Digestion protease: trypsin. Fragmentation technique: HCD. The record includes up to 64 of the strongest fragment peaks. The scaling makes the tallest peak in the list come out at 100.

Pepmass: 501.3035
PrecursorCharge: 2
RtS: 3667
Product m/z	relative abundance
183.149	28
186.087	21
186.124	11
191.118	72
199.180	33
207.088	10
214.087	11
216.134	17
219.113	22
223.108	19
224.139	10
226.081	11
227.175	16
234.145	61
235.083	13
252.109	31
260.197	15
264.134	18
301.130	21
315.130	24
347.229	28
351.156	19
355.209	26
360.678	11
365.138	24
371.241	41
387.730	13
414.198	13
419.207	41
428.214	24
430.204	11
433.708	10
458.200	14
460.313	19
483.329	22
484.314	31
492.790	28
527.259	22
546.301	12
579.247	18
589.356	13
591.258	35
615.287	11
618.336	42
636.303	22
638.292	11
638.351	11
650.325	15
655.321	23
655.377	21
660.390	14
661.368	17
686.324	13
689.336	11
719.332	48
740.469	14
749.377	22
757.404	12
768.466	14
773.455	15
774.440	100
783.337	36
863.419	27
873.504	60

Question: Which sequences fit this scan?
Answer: KVNAEILSK, 99%

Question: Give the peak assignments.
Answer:
y2-H2O 216.134
y2 234.145
internal NAE 315.130
y3 347.229
internal VNAE 414.198
internal NAEI 428.214
y4 460.313
parent-NH3^2+ 492.790
y5 589.356
b6-NH3 638.351
b6 655.377
y6 660.390
a7 740.469
y7-NH3 757.404
b7 768.466
y7 774.440
y8 873.504

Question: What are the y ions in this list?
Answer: y2, y3, y4, y5, y6, y7 and y8.

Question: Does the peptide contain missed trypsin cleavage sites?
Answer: Uncut after K1; total 1.